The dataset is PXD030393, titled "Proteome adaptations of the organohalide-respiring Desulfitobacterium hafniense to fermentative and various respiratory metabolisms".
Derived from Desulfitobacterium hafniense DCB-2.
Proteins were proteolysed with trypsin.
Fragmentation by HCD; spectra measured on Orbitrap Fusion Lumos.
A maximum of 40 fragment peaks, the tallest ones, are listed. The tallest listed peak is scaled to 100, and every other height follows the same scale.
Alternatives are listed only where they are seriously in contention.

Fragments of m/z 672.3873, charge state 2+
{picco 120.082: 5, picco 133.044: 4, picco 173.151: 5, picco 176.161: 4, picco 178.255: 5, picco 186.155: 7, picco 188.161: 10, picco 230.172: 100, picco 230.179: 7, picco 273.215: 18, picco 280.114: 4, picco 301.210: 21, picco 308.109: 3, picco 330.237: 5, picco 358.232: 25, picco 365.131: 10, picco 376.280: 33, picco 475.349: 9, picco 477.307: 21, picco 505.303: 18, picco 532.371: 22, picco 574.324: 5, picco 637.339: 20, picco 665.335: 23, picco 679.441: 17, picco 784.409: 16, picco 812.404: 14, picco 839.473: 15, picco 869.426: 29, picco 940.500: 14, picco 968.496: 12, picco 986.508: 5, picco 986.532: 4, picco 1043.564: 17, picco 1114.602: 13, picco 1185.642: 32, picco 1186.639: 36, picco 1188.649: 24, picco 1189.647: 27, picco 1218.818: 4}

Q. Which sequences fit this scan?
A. [TMT6plex]-AGFC[Carbamidomethyl]FGVK[TMT6plex] 0.99

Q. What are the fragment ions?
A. y1 376.280; y2 475.349; y3 532.371; y4 679.441; y5 839.473; y7 1043.564; b1 301.210; b2 358.232; b3 505.303; b4 665.335; b5 812.404; b6 869.426; b7 968.496; a1 273.215; a2 330.237; a3 477.307; a4 637.339; a5 784.409; a7 940.500; internal-FC[Carbamidomethyl]-CO 280.114; internal-FC[Carbamidomethyl] 308.109; internal-GFC[Carbamidomethyl] 365.131; F immonium 120.082; C(cam) immonium 133.044; tag ion 230.172

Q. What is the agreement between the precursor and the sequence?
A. That is an error of +9.5 ppm, since the calculated m/z is 672.3809.

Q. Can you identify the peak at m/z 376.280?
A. The identity of the m/z 376.280 peak is y1: the last residue (K), charge 1+.

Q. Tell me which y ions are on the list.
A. y1, y2, y3, y4, y5 and y7.